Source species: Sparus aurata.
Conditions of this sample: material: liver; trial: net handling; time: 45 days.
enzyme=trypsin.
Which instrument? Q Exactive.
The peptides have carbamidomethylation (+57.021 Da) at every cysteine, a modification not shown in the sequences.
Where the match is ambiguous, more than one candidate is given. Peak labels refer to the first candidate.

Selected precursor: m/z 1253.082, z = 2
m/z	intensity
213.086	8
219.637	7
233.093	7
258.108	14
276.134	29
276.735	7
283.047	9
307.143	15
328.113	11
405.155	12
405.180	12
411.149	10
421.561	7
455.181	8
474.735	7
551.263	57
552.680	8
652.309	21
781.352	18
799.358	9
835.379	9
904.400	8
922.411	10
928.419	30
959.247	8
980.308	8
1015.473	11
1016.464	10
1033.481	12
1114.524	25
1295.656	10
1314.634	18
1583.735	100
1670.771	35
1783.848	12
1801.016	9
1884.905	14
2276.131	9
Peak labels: 307.14 y2+ +CK | 551.26 y4+ +PF | 652.31 y5+ +T | 781.35 y6+ +E | 928.42 y7+ +F | 1114.52 y9+ +SV | 1314.63 y11+ +SL | 1583.74 y14+ +PGD | 1670.77 y15+ +S | 1783.85 y16+ +L | 1884.91 y17+ +T | 276.13 b2+ +FQ | 405.18 b3+ +E | 835.38 b7+ | 922.41 b8+ +S | 904.40 b8-H2O+ | 258.11 int. QE | 405.16 int. PFC
Candidate: FQESETLSPGDSLSVFETPFCK, confident, 99%
Mods: only the fixed ones; Calculated monoisotopic mass: 2504.1417 Da; Bonds covered: 13 of 21; Source protein: omega-amidase (NIT2, A0A671VY50); Protein's organism: Sparus aurata